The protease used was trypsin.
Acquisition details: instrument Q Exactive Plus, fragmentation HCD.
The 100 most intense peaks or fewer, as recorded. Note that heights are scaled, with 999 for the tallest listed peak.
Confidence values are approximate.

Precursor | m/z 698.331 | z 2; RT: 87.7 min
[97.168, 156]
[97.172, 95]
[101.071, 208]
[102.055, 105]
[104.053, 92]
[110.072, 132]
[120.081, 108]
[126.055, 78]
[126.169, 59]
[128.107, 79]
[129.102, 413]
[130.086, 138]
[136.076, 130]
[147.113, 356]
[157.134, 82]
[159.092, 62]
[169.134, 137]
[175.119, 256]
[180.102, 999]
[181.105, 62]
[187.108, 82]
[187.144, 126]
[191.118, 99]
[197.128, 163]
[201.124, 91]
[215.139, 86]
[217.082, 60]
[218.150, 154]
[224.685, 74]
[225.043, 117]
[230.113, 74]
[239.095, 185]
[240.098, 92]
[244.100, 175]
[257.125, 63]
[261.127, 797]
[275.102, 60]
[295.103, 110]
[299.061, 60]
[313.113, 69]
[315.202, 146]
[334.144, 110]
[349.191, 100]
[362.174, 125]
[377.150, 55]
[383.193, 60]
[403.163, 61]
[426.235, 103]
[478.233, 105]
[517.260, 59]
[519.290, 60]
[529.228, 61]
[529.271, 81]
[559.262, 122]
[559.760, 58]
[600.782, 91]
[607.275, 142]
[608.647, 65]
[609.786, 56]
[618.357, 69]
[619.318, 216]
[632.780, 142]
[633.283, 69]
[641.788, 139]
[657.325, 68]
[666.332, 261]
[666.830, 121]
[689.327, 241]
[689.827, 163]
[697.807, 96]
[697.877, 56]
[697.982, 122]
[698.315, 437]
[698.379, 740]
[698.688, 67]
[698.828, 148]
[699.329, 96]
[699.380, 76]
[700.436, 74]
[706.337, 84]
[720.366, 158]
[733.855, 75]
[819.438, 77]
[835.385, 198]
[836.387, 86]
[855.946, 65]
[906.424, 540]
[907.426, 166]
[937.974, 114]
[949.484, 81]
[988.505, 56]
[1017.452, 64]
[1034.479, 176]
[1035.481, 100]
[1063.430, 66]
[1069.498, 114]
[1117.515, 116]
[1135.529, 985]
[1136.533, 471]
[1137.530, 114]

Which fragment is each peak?
147.113 y1+ +K, 218.150 y2+ +A, 349.191 y3+ +M, 478.233 y4+ +E, 607.275 y5+ +E, 835.385 y7+ +EV, 906.424 y8+ +A, 1034.479 y9+ +Q, 1135.529 y10+ +T, 641.788 y11++ +M(+15.99), 261.127 b2+ +IM(+15.99), 362.174 b3+ +T, 129.102 y1-H2O+, 130.086 y1-NH3+, 201.124 y2-NH3+, 1017.452 y9-NH3+, 1117.515 y10-H2O+, 559.262 y10-H2O++, 609.786 y11-CH4SO++, 632.780 y11-H2O++, 197.128 b2-CH4SO+, 426.235 b4-CH4SO+, 666.332 precursor-CH4SO++, 689.327 precursor-H2O++, 377.150 M(+15.99)TQ internal, 101.071 imm Q, 102.055 imm E, 104.053 imm M, 559.760 y10-H2O++ M+1, 633.283 y11-H2O++ M+1, 666.830 precursor-CH4SO++ M+1, 689.827 precursor-H2O++ M+1, 836.387 y7+ M+1, 907.426 y8+ M+1, 1035.481 y9+ M+1, 1136.533 y10+ M+1, 1137.530 y10+ M+2

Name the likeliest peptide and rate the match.
1. IM(+15.99)TQAEVEEMAK (prob. 0.99)